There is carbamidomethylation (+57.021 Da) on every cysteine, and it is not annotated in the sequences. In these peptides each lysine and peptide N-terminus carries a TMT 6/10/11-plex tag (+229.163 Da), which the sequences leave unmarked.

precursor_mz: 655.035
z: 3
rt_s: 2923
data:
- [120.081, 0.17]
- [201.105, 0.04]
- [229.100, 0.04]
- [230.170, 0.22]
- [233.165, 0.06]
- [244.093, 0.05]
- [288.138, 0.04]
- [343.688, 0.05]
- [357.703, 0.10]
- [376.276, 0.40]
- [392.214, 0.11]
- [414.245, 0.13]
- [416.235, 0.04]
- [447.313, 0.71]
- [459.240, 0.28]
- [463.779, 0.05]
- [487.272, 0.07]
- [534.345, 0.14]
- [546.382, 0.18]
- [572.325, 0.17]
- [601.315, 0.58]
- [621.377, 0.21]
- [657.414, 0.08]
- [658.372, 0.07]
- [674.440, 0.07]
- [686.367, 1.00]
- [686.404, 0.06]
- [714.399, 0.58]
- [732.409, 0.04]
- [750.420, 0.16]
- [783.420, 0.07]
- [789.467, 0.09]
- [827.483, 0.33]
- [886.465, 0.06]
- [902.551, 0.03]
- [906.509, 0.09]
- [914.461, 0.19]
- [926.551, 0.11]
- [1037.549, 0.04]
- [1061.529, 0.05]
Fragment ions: {"intact tag": 230.17, "int(VMG)": 288.14, "y1+": 376.28, "b2+": 416.24, "y2+": 447.31, "b3+": 487.27, "y3+": 534.35, "b4+": 601.32, "y4+": 621.38, "a5+": 686.40, "b5+": 714.40, "y5-H2O+": 732.41, "y5+": 750.42, "b6+": 827.48, "y7+": 906.51, "b7+": 926.55, "y8+": 1037.55}
Best hit: DAANILVMGVESSAK (confident)
Mods: only the fixed ones; Theoretical neutral mass: 1962.0862 Da; Backbone bonds with an ion: 12 of 14; Protein's organism: Rattus norvegicus; Precursor neutral mass: 1962.083 Da

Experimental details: The sample was sourced from Rattus norvegicus. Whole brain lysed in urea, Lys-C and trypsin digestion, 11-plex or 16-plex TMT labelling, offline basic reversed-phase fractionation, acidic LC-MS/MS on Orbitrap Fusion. Experimental condition: material: whole brain. Protein cleavage by trypsin. These are HCD spectra acquired on Orbitrap Fusion.